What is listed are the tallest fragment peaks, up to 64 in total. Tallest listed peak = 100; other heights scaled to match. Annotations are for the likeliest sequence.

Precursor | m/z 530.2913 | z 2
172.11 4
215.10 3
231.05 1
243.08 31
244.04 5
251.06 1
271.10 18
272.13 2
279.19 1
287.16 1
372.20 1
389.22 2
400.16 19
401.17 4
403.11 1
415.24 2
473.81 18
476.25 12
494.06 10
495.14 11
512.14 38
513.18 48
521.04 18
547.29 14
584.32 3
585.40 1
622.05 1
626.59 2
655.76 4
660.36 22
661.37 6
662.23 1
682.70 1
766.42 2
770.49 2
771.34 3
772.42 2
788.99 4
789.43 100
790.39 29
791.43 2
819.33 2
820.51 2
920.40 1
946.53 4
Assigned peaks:
y3 +LEK	389.22
y4 +S	476.25
y5 +A	547.29
y6 +I	660.36
y7 +E	789.43
b2 +[+26.0157]-IM	271.10
b3 +E	400.16
b4 +I	513.18
b5 +A	584.32
y7-H2O	771.34
b4-H2O	495.14
b7-H2O	766.42
a2	243.08
p-H2O^2	521.04
b3 M+1	401.17
b5 M+1	585.40
y6 M+1	661.37
y7 M+1	790.39
Peptide: [+26.0157]-IMEIASLEK
Assignment confidence: leaning, 65%
Neutral mass: 1058.568 Da

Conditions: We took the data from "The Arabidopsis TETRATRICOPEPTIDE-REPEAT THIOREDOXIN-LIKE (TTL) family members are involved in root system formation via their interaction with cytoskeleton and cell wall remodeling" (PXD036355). Material from Arabidopsis thaliana was analysed. Recorded for this sample: material: seedlings (2-week-old); extract: anti-GFP immunoprecipitate. Digested with trypsin. Note that the instrument was Orbitrap Fusion. Fragment masses are of low resolution, good to about 0.5 m/z.